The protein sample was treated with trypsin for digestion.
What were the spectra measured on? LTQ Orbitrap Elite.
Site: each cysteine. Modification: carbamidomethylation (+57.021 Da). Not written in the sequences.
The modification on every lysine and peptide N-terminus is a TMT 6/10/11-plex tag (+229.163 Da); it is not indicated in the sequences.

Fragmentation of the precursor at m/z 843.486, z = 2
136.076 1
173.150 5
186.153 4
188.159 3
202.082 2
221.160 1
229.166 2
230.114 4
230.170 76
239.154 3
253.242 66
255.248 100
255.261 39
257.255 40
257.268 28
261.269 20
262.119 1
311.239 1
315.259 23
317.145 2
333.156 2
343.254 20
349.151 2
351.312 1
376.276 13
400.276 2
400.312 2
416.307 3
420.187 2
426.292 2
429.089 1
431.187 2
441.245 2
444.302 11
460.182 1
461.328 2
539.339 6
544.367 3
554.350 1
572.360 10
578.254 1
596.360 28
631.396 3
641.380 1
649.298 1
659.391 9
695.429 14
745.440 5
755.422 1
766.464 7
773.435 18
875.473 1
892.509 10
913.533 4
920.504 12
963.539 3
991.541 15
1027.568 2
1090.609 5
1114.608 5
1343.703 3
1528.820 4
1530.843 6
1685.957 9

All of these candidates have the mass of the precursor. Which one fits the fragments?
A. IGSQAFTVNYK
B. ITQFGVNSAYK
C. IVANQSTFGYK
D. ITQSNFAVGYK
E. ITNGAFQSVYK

Choice D, ITQSNFAVGYK.

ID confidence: high
Fragment ions: cleaved tag (230.170), y3 (596.360), a1 (315.259), b1 (343.254), b5 (773.435), b7 (991.541), y4 (695.429), y1 (376.276), b6 (920.504), b2 (444.302), b3 (572.360), a6 (892.509), b4 (659.391), precursor (1685.957), y5 (766.464), y2 (539.339), b8 (1090.609), y8 (1114.608), a5 (745.440), y6 (913.533), a3 (544.367), a7 (963.539), a2 (416.307), a4 (631.396), y10 (1343.703), internal SNF (349.151), internal SNFA (420.187), y7 (1027.568), internal NFA (333.156), b2-H2O (426.292), internal TQS (317.145), internal TQSN (431.187), b5-H2O (755.422), imm(Y) (136.076), b3-H2O (554.350), b4-H2O (641.380)